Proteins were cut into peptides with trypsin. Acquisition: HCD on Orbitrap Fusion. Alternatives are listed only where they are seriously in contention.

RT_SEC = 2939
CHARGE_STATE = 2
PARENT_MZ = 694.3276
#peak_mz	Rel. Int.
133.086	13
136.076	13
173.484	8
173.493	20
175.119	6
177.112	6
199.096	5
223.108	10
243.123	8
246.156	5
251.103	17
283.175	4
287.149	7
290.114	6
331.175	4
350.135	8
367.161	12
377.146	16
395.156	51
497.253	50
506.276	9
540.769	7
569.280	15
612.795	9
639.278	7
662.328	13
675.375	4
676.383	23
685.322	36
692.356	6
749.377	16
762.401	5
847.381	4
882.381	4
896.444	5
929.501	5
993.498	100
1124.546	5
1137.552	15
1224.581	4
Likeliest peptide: YSGSPFGWM(+15.99)IAR, confident
Monoisotopic mass: 1386.6391 Da; Share of listed intensity explained: 78%; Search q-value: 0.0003; Precursor neutral mass: 1386.641 Da; Order not fixed by the main ion series: M9-I10
Fragment ions: Imm-Y 136.076, y1 175.119, a2 223.108, y2 246.156, b2 251.103, b3-H2O 290.114, a4 367.161, b4-H2O 377.146, b4 395.156, y8++ 497.253, y4 506.276, y9++ 540.769, y10++ 569.280, y11++ 612.795, b6 639.278, precursor-CH4SO++ 662.328, precursor-H2O++ 685.322, y5 692.356, y6 749.377, b8 882.381, y7 896.444, y8-CH4SO 929.501, y8 993.498, y10 1137.552, y11 1224.581